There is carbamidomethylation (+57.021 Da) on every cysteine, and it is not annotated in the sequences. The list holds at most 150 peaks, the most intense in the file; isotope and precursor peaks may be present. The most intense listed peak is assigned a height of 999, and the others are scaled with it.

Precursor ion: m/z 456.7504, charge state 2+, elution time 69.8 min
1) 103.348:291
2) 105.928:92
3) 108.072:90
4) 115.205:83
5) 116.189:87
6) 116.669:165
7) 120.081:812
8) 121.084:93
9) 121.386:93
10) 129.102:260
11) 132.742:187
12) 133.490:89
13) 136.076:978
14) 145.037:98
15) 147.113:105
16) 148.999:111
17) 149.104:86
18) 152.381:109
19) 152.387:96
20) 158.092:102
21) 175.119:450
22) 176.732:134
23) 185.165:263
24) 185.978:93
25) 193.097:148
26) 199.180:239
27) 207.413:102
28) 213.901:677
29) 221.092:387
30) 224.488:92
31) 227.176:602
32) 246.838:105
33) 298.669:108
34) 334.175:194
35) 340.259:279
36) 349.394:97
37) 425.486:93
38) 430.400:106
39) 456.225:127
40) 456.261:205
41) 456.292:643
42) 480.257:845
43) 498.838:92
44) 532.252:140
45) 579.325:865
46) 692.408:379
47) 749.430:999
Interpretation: YGLVTFGR (confidence 98%)
Modified residues: none; Molecular formula: C43H65N11O11; Precursor error: -0.3 ppm; Explained intensity: 50%; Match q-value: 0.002; Source protein: Collagen alpha-4(VI) chain (Col6a4, A0A2B4S7W0); Location: 8214-8221; Species: Stylophora pistillata; Order taken from the database: T5-G7
Ion assignments:
175.12,y1
480.26,y4
579.33,y5
692.41,y6
749.43,y7
221.09,b2
334.18,b3
158.09,y1-NH3
193.10,a2
120.08,immonium F
136.08,immonium Y
121.08,immonium F isotope

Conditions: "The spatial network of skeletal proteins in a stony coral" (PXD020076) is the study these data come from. The sample analysed here came from Stylophora pistillata. The sample: material: skeleton (cleaned skeletal powder); treatment: BS3 cross-linking; extract: EDTA-soluble skeletal organic matrix. Digestion enzyme: trypsin. Acquisition was done on Q Exactive HF.